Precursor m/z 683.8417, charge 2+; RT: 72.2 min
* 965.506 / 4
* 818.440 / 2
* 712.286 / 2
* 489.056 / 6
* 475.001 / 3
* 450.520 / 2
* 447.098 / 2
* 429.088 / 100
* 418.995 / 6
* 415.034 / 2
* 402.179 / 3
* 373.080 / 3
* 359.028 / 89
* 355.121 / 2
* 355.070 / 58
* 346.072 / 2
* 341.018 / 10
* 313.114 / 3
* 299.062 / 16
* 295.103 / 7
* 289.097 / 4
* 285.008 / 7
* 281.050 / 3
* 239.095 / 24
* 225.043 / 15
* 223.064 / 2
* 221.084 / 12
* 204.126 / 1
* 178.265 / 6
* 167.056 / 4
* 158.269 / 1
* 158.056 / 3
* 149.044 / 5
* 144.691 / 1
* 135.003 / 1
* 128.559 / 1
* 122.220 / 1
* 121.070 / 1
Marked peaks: 818.440 y(9) | 965.506 y(10) | 158.056 b(1) | 289.097 b(2) | 402.179 b(3)
Matches:
1. (carb)-NMLFSGTNIAAGK, probability 40%
2. anything else, probability 60%

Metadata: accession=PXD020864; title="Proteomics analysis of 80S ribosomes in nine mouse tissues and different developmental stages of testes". The specimen is from Mus musculus. 80S monosomes isolated; proteins extracted in urea buffer, trypsin digested, desalted on tC18 Sep-Pak; nanoLC (Easy-nLC 1200, PepMap C18 trap and 25 cm analytical column) coupled to Orbitrap Fusion Lumos. Experimental condition: material: brain; time: adult; extract: 80S ribosome (monosome) proteins. The peptides come from proteins digested with trypsin. Instrument: Orbitrap Fusion Lumos, HCD.